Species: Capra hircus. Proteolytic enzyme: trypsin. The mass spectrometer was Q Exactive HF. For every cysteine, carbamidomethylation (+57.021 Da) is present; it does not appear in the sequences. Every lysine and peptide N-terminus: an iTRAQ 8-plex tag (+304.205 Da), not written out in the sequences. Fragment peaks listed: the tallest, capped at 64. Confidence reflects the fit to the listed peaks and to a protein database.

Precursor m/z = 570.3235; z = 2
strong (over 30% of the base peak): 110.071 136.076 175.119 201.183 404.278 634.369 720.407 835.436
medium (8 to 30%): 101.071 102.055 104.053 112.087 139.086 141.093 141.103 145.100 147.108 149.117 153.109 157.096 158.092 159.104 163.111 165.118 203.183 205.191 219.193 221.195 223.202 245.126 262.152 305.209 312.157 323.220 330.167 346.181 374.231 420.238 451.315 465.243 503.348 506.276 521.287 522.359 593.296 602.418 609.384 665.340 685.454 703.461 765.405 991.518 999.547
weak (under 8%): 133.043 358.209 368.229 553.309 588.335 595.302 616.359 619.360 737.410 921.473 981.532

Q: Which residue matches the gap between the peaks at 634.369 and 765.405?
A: The distance between the peaks is 131.036, which fits the residue mass of methionine (M), 131.040.

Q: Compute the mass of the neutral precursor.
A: 1138.632 Da, i.e. (m/z − 1.00728) × 2.

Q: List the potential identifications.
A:
1. DTLMISR (99%)

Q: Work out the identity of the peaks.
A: 175.119 -> y1; 262.152 -> y2; 506.276 -> y4; 619.360 -> y5; 720.407 -> y6; 420.238 -> b1; 521.287 -> b2; 634.369 -> b3; 765.405 -> b4; 158.092 -> y1-NH3; 245.126 -> y2-NH3; 358.209 -> y3-NH3; 616.359 -> b3-H2O; 346.181 -> int. TLM; 104.053 -> immonium M; 112.087 -> immonium R-NH3